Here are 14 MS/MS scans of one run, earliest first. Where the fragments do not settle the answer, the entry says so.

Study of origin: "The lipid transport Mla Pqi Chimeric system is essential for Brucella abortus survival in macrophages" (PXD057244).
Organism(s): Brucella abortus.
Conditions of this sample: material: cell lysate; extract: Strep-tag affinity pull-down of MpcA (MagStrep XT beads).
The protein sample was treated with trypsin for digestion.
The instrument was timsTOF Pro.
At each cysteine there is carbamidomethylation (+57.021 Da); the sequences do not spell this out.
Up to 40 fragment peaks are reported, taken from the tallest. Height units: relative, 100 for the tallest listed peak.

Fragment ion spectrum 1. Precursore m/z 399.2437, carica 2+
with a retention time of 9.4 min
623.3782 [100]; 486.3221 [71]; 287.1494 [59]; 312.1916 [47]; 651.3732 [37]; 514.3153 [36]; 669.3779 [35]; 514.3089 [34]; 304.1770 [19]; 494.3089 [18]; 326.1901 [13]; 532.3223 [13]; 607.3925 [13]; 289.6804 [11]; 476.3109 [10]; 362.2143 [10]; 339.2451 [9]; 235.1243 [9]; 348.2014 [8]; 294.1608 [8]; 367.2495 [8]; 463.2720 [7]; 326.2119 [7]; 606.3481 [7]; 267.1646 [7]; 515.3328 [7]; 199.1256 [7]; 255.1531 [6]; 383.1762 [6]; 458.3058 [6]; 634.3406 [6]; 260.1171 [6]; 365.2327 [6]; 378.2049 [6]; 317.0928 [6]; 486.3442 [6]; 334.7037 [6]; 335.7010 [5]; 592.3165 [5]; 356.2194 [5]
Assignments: no assignments
Putative peptide: unassigned

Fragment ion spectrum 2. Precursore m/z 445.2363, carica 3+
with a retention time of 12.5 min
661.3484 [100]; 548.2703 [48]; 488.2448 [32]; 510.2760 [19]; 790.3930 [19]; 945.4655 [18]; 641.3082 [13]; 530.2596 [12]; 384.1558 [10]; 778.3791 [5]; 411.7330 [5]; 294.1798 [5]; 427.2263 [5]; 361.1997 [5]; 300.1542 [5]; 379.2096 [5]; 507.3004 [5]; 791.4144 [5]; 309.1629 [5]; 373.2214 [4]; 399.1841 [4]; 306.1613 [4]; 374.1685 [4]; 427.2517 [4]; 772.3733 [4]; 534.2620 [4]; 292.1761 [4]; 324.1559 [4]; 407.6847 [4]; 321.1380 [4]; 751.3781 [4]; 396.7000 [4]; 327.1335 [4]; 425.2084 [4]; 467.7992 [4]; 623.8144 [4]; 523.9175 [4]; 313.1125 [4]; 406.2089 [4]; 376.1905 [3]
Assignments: no assignments
Putative peptide: unknown

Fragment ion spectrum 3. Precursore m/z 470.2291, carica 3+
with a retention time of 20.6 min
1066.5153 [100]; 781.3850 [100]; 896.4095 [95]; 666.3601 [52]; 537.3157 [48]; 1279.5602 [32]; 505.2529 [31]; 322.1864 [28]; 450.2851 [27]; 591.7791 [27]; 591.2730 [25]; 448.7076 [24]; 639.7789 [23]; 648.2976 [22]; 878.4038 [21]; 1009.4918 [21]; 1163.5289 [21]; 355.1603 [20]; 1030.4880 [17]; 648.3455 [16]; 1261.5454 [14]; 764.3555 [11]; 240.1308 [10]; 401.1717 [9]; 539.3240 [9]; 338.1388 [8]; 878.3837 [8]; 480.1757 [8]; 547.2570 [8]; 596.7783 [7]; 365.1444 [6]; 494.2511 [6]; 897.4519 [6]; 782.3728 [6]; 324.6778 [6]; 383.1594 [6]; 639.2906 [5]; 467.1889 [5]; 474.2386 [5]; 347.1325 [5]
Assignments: no assignments
Putative peptide: unassigned

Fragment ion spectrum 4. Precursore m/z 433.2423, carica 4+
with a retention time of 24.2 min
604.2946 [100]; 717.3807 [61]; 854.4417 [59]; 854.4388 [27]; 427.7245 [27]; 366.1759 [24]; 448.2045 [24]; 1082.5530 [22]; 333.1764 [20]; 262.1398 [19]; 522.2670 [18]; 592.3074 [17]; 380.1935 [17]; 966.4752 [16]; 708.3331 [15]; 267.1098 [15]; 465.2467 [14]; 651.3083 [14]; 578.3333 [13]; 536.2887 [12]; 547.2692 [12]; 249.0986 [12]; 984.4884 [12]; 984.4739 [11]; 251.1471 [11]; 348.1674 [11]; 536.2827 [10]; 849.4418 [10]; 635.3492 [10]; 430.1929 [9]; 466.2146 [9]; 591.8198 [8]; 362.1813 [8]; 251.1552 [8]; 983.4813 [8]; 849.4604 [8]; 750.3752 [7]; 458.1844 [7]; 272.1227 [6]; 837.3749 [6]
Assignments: no assignments
Putative peptide: no confident match
Some peaks fit a peptide that may have been co-isolated: IVVEHLGVDADK/3 at m/z 432.24, with 262.1398 [y2], 333.1764 [y3], 448.2045 [y4], 547.2692 [y5], 578.3333 [b5], 604.2946 [y6], 717.3807 [y7], 854.4388 [y8], 983.4813 [y9], 1082.5530 [y10]

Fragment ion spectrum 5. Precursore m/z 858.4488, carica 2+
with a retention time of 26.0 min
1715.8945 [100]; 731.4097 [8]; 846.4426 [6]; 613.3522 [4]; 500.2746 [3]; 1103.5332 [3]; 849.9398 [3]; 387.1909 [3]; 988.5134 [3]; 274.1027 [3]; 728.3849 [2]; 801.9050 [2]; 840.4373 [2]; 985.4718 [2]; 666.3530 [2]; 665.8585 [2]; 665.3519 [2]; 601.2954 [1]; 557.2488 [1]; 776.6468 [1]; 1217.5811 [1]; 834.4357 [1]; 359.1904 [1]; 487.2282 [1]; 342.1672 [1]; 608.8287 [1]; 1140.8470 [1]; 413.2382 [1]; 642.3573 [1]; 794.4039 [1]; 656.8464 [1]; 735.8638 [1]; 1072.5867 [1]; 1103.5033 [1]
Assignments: no assignments
Putative peptide: unidentified

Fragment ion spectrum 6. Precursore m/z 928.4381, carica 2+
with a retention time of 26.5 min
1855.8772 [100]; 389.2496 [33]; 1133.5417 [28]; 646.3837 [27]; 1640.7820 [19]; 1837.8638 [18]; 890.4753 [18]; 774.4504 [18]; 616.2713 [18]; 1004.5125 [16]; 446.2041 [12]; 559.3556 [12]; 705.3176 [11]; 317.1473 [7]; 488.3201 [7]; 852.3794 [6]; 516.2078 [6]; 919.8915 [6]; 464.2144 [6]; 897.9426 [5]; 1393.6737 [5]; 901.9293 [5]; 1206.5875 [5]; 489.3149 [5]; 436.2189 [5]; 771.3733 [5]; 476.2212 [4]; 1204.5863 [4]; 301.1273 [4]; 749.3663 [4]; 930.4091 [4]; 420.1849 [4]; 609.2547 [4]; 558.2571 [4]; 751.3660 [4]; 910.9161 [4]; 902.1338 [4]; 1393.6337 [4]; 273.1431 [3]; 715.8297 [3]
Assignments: no assignments
Putative peptide: no reliable match
Some peaks fit a peptide that may have been co-isolated: SQTFSTAEDNQSAVTIR/2 at m/z 927.94, with 317.1473 [b3], 389.2496 [y3], 464.2144 [b4], 488.3201 [y4], 559.3556 [y5], 646.3837 [y6], 774.4504 [y7], 852.3794 [b8]

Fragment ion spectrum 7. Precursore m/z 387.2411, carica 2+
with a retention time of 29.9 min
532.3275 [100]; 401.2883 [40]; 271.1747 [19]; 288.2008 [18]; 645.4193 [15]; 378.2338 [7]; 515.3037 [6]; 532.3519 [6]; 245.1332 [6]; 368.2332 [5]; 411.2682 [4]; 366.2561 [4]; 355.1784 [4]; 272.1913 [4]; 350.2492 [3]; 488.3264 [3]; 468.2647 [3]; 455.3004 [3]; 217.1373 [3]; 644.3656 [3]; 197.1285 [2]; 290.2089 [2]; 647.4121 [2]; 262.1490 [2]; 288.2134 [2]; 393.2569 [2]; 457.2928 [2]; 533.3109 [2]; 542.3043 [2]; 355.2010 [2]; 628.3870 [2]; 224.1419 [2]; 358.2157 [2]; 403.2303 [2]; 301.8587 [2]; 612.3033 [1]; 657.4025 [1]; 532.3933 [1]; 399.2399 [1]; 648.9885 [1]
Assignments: no assignments
Putative peptide: no confident match

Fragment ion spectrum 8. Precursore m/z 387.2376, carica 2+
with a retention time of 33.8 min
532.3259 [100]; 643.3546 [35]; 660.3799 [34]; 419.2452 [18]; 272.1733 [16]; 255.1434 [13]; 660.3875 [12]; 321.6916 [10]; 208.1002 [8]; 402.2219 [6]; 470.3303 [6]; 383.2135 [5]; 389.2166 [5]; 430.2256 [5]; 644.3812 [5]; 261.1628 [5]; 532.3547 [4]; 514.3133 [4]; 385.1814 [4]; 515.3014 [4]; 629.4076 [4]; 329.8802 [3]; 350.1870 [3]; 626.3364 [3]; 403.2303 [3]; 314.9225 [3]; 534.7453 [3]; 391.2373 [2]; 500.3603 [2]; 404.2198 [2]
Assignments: no assignments
Putative peptide: unidentified

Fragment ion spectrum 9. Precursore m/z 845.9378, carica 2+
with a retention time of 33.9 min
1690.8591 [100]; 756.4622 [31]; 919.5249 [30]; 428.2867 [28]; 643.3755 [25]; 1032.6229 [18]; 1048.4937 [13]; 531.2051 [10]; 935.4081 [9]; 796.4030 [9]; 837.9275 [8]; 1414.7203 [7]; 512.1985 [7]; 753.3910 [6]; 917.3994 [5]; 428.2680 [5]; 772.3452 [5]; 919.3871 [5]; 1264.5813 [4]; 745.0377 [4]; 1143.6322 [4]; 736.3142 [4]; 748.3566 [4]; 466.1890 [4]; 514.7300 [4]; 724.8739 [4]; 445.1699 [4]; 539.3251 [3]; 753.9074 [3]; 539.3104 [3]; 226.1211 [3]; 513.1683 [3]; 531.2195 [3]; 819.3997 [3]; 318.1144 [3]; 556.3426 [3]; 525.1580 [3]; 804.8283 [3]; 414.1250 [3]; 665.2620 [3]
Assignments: no assignments
Putative peptide: no peptide assigned
Some peaks fit a peptide that may have been co-isolated: VSGGNDQLYLSQPLAK/2 at m/z 845.45, with 428.2867 [y4], 556.3426 [y5], 643.3755 [y6], 756.4622 [y7], 919.5249 [y8]

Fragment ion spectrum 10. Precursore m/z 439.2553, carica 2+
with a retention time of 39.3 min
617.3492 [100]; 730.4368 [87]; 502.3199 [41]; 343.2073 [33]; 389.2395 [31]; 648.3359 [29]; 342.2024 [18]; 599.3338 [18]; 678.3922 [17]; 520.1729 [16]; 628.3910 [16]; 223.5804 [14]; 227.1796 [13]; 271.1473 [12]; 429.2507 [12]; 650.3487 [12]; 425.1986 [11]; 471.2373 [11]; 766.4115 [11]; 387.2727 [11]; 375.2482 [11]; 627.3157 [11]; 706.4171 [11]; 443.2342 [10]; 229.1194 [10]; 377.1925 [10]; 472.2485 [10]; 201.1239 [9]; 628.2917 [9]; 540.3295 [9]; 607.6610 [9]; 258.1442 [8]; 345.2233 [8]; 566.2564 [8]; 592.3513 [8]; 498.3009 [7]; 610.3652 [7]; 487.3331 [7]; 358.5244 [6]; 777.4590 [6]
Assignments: no assignments
Putative peptide: none found

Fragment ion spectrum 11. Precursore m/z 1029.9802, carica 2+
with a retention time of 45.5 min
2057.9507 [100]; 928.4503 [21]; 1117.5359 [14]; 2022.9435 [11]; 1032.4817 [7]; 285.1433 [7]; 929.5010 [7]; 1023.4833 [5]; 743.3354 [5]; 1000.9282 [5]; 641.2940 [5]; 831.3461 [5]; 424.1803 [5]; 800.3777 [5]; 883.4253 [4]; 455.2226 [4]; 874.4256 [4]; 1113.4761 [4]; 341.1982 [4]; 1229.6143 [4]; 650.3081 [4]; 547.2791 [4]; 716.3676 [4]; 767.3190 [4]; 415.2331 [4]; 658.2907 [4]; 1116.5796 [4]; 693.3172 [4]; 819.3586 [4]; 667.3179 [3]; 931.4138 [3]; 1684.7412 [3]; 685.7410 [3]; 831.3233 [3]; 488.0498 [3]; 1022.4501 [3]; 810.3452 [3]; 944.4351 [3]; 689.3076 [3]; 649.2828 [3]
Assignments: no assignments
Putative peptide: unknown

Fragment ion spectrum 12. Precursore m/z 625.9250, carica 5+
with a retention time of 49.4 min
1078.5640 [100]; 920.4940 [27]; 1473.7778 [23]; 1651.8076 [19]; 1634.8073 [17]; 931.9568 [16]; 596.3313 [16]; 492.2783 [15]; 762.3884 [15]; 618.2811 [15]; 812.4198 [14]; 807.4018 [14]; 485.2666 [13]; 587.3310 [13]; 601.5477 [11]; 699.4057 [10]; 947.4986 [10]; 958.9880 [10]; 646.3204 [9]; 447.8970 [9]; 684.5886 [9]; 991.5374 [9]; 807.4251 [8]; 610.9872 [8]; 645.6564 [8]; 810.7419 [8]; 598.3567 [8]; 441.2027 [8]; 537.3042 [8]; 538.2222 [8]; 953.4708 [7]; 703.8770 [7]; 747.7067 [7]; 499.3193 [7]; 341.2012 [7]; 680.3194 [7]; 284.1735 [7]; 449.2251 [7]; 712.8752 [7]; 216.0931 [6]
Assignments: no assignments
Putative peptide: unknown

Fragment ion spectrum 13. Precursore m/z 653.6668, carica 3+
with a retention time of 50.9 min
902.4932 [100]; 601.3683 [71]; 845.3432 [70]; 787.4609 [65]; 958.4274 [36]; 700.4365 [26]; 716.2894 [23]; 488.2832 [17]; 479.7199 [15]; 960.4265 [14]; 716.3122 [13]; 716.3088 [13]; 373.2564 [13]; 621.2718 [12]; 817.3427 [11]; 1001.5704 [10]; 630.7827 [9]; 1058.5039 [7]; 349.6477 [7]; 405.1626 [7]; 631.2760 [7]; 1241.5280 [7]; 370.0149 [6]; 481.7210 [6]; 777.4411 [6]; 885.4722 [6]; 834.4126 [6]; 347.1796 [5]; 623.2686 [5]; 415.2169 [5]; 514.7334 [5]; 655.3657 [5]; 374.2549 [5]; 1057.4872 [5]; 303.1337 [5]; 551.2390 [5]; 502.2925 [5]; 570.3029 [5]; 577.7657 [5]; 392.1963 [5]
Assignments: no assignments
Putative peptide: none found

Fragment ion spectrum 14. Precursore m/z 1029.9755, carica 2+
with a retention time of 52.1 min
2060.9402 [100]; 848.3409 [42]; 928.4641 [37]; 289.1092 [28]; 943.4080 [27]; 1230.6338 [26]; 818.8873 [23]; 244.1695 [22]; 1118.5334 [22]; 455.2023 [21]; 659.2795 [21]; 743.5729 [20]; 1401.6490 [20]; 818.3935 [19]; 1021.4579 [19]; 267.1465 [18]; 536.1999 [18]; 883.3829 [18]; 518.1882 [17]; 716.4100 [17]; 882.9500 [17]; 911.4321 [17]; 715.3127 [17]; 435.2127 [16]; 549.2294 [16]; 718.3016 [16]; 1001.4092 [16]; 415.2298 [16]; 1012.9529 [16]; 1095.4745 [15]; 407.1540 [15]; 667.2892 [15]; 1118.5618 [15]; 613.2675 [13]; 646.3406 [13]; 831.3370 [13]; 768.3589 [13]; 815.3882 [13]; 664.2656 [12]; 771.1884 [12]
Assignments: no assignments
Putative peptide: no confident match